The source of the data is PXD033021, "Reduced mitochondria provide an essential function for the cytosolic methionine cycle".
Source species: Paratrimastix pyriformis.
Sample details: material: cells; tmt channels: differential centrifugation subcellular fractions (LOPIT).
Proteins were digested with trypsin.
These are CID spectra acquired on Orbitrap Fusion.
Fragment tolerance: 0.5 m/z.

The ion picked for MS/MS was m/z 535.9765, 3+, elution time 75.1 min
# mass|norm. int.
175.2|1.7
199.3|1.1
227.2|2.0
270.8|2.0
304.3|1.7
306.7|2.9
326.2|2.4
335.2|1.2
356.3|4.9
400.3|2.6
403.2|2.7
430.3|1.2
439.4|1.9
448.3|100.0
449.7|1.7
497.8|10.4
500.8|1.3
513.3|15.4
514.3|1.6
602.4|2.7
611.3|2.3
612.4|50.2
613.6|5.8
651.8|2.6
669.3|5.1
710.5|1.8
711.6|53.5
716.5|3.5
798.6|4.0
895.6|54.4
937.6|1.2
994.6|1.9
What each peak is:
403.2	y3 +VER
669.3	y5 +EH
798.6	y6 +E
895.6	y7 +P
448.3	y7++
994.6	y8 +V
497.8	y8++
400.3	b2 +(+229.16)-AV
513.3	b3 +I
612.4	b4 +V
306.7	b4++
711.6	b5 +V
356.3	b5++
937.6	b7 +PE
602.4	b9++ +EH
651.8	b10++ +V
716.5	b11++ +E
514.3	b3 iso1
613.6	b4 iso1
Assignment: (+229.16)-AVIVVPEEHVER
Probability correct: 99%
Chemical formula: C69[13C]4H121N18[15N]O21
Matched intensity: 94%
Backbone bonds with an ion: 9 of 11
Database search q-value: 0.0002
Organism: Paratrimastix pyriformis
Observed mass: 1604.908 Da
Order taken from the database: A1-V2, E8-H9